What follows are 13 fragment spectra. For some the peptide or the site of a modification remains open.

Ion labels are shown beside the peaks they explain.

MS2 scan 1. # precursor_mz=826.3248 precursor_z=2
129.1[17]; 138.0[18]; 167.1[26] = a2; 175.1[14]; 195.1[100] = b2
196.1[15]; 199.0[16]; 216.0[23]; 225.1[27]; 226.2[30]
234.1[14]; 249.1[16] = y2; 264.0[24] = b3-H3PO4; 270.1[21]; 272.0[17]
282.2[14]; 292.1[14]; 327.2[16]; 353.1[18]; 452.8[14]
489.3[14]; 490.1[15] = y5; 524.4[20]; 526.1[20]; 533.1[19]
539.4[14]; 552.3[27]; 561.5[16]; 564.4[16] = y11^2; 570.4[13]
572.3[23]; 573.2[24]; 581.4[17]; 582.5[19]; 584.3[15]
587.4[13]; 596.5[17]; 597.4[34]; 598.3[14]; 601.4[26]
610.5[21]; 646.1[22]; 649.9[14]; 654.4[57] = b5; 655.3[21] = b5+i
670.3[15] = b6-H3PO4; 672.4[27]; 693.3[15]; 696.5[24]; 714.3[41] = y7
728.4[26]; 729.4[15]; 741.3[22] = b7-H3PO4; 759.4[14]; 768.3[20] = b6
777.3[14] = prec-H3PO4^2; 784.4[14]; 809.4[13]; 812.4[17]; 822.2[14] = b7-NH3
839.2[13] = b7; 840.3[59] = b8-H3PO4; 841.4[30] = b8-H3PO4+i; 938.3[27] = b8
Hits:
* HGS[+79.9663]YENAVHSGALDD - fairly confident
* HGSY[+79.9663]ENAVHSGALDD - doubtful
These differ only in where the modification sits.
Share of listed intensity explained: 38%
Protein: T-complex protein 1 subunit alpha (Tcp1, P11983)
Taxon: Mus musculus
Observed mass: 1650.635 Da

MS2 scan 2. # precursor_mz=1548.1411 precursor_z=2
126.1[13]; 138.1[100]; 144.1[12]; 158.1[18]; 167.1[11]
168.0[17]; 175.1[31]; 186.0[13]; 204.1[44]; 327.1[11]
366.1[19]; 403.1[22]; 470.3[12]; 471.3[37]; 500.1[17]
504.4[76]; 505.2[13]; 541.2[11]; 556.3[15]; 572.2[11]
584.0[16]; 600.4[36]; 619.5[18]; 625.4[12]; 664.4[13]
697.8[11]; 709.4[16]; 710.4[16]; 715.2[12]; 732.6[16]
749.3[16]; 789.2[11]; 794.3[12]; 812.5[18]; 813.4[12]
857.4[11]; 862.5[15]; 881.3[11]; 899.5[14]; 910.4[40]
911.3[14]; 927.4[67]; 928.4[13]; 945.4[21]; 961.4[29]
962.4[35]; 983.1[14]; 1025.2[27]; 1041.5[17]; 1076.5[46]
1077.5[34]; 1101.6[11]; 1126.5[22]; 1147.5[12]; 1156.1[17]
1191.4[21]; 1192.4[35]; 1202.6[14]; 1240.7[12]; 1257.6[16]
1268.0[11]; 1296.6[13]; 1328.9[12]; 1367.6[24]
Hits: unknown
Observed mass: 3094.268 Da

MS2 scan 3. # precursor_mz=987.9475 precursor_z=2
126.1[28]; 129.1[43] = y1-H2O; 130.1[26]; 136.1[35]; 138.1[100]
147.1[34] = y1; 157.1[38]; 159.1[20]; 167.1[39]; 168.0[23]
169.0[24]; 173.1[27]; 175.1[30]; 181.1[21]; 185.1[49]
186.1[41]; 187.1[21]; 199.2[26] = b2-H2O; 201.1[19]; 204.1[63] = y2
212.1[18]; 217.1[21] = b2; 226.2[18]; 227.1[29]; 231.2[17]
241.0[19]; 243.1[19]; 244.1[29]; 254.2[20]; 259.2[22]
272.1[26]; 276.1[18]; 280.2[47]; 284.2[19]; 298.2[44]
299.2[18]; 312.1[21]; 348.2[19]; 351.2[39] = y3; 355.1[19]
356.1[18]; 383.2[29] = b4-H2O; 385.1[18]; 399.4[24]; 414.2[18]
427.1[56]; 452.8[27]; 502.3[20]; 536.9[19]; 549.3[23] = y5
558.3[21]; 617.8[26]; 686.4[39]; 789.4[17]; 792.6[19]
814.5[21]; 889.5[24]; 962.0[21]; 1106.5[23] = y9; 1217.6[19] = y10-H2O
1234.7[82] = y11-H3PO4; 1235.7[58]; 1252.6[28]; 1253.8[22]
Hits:
* SEPSLEPESFRS[+79.9663]PTFGK - leaning
* SEPSLEPES[+79.9663]FRSPTFGK - doubtful
These differ only in where the modification sits.
Protein: Palmitoyltransferase ZDHHC5 (Zdhhc5, Q8VDZ4)
Taxon: Mus musculus
Observed mass: 1973.880 Da

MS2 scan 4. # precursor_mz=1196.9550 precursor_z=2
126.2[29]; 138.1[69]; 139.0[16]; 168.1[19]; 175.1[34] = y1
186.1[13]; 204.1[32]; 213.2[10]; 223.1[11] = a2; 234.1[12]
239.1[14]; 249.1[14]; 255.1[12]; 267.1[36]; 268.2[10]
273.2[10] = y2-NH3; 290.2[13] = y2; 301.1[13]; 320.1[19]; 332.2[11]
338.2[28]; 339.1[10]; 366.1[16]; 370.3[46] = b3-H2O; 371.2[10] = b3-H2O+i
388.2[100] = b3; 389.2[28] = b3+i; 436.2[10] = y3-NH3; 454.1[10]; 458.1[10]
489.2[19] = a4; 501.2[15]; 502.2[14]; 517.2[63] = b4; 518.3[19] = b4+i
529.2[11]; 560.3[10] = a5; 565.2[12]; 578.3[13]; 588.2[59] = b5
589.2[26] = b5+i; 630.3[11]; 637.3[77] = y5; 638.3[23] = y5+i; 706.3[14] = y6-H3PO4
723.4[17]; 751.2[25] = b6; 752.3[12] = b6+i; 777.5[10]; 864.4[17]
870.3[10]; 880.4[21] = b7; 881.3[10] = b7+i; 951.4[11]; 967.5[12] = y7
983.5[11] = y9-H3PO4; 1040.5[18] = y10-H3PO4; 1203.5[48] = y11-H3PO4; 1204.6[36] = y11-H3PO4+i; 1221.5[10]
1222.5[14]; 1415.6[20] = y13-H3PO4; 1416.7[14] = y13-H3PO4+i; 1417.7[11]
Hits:
* SYHEAYEPDYGGGYS[+79.9663]PSYDR - confident
Share of listed intensity explained: 58%
Protein: Tight junction protein 2 (Tjp2, Q9Z0U1)
Taxon: Mus musculus
Observed mass: 2391.895 Da

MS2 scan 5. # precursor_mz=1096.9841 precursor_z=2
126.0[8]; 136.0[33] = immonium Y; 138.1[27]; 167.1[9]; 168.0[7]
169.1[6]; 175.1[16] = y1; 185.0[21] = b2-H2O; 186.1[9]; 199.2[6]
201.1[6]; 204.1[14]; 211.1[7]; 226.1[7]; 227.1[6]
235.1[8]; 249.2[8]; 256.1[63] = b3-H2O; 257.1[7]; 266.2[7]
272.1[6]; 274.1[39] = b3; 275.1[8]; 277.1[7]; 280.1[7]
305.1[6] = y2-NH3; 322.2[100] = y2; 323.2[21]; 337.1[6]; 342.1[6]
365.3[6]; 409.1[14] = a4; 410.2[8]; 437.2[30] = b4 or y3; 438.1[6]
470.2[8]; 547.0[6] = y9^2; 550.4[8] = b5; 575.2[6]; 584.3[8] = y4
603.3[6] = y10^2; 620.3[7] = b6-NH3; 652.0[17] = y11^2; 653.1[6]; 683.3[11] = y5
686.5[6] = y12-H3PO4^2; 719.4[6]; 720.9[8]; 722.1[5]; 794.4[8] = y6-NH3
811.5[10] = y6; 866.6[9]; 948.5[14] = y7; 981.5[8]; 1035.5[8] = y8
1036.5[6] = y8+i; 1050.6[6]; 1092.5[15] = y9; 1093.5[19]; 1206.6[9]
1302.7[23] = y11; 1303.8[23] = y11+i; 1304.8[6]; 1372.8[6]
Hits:
* DSAYISSS[+79.9663]PLGSHQVFDFR - fairly confident
* DSAYISS[+79.9663]SPLGSHQVFDFR - doubtful
These differ only in where the modification sits.
Share of listed intensity explained: 61%
Protein: Protein TANC2 (Tanc2, A2A690)
Taxon: Mus musculus
Observed mass: 2191.954 Da

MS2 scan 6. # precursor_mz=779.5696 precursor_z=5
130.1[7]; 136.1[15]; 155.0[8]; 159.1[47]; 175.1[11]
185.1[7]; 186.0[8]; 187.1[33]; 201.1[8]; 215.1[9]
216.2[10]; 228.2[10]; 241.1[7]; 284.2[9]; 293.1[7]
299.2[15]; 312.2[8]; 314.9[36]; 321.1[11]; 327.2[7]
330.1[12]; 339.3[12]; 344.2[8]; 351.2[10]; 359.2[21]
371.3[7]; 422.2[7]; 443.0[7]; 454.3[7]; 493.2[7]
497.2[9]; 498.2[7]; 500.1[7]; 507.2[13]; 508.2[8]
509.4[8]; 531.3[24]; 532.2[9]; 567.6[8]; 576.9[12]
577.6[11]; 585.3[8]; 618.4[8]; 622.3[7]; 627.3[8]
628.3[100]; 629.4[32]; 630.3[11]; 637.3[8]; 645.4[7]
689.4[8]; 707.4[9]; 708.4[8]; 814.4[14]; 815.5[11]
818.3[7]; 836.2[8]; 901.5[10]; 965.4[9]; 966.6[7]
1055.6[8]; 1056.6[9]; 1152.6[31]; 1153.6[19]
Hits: no peptide assigned
Observed mass: 3892.812 Da

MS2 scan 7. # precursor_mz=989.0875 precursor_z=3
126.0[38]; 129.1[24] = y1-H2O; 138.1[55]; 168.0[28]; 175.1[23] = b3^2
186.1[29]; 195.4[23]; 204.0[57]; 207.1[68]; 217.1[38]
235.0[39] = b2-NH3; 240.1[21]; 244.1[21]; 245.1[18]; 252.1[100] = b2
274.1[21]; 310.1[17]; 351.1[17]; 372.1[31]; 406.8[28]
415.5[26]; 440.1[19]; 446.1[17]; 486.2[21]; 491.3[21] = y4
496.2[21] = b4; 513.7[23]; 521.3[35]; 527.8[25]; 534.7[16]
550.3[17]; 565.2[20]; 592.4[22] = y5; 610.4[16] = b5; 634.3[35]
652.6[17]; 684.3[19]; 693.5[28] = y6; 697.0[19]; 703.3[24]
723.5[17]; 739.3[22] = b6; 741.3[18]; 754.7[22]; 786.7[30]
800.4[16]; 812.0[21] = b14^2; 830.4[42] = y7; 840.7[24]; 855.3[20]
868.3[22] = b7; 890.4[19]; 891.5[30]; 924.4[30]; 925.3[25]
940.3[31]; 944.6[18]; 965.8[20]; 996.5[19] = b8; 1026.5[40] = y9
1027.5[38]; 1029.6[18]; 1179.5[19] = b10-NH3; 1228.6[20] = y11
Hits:
* HNPFNEEQAETAS[+79.9663]SDTTPVHTTSQEK - doubtful
* HNPFNEEQAETASS[+79.9663]DTTPVHTTSQEK - doubtful
* HNPFNEEQAET[+79.9663]ASSDTTPVHTTSQEK - doubtful
* HNPFNEEQAETASSDTT[+79.9663]PVHTTSQEK - doubtful
These differ only in where the modification sits.
Protein: Pleckstrin homology domain-containing family M member 2 (Plekhm2, Q80TQ5)
Taxon: Mus musculus
Observed mass: 2964.241 Da

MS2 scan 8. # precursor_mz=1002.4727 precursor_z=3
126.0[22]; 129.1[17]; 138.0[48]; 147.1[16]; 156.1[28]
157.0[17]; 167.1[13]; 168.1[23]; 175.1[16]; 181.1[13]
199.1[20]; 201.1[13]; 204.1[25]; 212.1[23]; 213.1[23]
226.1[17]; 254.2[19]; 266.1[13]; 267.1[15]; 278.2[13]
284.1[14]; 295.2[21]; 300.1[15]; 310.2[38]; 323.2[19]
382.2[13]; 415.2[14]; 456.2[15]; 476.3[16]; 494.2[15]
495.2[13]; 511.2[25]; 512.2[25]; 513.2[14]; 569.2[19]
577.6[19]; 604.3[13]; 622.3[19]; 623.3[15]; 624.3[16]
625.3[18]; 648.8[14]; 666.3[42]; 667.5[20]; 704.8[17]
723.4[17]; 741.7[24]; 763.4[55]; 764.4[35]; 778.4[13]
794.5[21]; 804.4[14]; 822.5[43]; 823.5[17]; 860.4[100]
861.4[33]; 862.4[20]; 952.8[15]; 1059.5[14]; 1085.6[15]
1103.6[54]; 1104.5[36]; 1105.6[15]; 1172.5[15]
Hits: no peptide assigned
Observed mass: 3004.396 Da

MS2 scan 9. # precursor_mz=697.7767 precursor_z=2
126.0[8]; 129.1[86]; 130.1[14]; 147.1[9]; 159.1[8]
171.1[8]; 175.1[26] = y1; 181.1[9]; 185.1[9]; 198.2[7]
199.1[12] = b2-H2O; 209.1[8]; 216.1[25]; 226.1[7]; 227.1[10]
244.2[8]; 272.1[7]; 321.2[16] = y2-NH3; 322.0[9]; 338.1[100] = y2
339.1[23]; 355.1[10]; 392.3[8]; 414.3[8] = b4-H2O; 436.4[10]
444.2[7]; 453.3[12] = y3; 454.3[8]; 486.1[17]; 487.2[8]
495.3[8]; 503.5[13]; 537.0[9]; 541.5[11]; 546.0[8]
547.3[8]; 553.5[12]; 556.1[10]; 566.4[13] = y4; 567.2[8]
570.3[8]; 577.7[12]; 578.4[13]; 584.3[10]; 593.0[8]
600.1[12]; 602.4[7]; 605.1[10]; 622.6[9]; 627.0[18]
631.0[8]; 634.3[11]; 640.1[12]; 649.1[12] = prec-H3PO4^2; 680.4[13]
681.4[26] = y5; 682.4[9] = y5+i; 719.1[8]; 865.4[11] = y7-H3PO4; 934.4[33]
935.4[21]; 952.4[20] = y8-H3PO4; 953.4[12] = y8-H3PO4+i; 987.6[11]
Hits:
* ESKSS[+79.9663]DDIDYR - tentative
* ESKS[+79.9663]SDDIDYR - doubtful
* ES[+79.9663]KSSDDIDYR - doubtful
These differ only in where the modification sits.
Protein: DmX-like protein 2 (Dmxl2, Q8BPN8)
Taxon: Mus musculus
Observed mass: 1393.539 Da

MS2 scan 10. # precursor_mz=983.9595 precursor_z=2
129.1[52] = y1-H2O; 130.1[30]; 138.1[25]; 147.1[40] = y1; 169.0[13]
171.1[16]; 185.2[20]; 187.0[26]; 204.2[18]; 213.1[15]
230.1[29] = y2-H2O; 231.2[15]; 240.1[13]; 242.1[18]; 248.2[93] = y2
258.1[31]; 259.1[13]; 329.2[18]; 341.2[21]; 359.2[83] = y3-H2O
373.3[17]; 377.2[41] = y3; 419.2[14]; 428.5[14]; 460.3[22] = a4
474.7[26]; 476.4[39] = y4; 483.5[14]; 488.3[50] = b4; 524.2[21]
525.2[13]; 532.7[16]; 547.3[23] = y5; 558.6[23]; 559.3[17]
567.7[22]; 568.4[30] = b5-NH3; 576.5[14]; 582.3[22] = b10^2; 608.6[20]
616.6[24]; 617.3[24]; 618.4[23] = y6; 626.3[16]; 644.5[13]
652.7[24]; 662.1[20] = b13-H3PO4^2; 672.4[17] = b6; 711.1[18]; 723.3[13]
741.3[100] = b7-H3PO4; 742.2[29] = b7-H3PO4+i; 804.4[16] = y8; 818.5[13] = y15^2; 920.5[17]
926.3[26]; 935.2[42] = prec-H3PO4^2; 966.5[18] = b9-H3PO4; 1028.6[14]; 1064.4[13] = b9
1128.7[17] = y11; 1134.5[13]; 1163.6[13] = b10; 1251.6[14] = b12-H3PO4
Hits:
* SEDRPSS[+79.9663]PQVSVAAVETK - fairly confident
* SEDRPS[+79.9663]SPQVSVAAVETK - doubtful
These differ only in where the modification sits.
Share of listed intensity explained: 54%
Protein: TP53-binding protein 1 (Tp53bp1, P70399)
Taxon: Mus musculus
Observed mass: 1965.904 Da

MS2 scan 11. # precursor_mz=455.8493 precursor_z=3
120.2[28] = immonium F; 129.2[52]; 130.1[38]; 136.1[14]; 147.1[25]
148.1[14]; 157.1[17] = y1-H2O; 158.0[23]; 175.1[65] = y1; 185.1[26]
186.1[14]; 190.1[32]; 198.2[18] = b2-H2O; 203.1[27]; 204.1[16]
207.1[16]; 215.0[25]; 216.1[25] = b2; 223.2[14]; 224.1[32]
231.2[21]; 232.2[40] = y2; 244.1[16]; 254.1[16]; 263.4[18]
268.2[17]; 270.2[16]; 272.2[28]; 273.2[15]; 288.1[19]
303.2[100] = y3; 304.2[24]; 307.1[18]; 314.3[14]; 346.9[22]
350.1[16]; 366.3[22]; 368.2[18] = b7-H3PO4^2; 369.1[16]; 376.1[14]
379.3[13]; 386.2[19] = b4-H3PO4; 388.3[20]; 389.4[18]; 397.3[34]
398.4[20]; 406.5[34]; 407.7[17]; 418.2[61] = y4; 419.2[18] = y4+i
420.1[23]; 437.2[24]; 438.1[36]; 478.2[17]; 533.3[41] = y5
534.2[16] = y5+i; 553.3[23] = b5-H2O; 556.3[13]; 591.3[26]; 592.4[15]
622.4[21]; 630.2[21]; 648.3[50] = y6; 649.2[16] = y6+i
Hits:
* KSS[+79.9663]TSFDDDAGR - tentative
* KSSTS[+79.9663]FDDDAGR - doubtful
* KSST[+79.9663]SFDDDAGR - doubtful
* KS[+79.9663]STSFDDDAGR - doubtful
These differ only in where the modification sits.
Protein: Protein piccolo (Pclo, Q9QYX7)
Taxon: Mus musculus
Observed mass: 1364.526 Da

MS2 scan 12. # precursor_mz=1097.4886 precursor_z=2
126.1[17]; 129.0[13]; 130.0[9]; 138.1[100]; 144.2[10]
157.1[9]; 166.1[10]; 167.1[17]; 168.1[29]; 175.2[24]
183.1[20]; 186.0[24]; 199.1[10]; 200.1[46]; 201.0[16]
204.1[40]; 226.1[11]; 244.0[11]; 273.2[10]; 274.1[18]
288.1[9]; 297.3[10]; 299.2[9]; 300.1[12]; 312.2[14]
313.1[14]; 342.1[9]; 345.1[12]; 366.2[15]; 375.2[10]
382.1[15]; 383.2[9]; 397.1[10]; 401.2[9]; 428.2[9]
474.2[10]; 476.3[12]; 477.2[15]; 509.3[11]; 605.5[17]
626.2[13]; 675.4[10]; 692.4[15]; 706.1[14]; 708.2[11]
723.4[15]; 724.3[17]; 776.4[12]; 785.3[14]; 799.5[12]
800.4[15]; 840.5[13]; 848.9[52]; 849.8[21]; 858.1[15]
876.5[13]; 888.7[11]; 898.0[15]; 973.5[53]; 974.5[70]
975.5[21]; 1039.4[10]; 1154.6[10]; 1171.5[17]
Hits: unknown
Observed mass: 2192.963 Da

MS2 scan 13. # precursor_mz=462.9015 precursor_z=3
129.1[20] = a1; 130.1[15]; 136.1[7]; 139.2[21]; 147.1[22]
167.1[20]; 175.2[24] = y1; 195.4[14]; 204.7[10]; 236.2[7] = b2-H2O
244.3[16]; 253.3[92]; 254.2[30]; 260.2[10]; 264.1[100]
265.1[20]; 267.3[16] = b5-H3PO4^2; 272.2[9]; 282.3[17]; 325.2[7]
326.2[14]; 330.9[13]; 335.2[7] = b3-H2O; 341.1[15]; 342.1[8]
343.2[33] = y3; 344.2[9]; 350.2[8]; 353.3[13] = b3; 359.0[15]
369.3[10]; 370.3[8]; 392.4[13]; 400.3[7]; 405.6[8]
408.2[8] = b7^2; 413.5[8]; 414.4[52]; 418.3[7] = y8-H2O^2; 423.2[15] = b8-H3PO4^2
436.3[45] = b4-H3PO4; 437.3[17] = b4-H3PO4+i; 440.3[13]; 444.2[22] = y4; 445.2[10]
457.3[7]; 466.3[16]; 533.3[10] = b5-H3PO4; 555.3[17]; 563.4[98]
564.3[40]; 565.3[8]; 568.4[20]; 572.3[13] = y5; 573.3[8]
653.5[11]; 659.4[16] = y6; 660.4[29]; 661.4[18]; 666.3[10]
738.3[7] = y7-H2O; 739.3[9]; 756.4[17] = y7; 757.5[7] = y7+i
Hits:
* RPVT[+79.9663]PPSQTPAR - fairly confident
Share of listed intensity explained: 25%
Protein: U5 small nuclear ribonucleoprotein TSSC4 (Tssc4, Q9JHE7)
Taxon: Mus musculus
Observed mass: 1385.683 Da

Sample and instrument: This one is from Mus musculus. Spectra were acquired on Orbitrap Fusion Lumos. The fragment scans are low resolution (about ±0.5 m/z).